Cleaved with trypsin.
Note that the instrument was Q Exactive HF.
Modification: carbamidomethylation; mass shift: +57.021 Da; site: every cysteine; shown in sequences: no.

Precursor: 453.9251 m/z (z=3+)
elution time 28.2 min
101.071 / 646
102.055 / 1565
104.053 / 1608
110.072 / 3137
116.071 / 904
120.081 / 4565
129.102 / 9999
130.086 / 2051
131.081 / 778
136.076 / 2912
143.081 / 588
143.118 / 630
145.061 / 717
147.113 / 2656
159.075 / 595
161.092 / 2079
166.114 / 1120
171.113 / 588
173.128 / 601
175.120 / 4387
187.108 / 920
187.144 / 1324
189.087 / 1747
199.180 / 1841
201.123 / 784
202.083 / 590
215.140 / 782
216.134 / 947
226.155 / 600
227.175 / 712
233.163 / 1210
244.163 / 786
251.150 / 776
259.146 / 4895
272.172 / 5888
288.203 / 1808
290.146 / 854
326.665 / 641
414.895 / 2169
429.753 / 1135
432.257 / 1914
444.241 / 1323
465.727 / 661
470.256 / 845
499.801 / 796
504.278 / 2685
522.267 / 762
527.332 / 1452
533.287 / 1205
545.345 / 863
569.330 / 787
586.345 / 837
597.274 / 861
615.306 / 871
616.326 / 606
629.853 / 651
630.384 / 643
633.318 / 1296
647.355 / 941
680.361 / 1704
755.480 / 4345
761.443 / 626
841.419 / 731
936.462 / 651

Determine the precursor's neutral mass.
1358.753 Da, which is the difference m/z − 1.00728 multiplied by 3.

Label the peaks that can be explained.
y(1) +R (175.12), y(4) +SAV (432.26), y(5) +L (545.35), y(7) +PL (755.48), y(11)^2 (586.35), b(2) +TS (189.09), y(5)-H2O (527.33), a(2) (161.09)

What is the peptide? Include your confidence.
TSNSSKPLLSAVR (near certain, 99%)

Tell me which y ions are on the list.
y1, y4, y5, y7 and y11.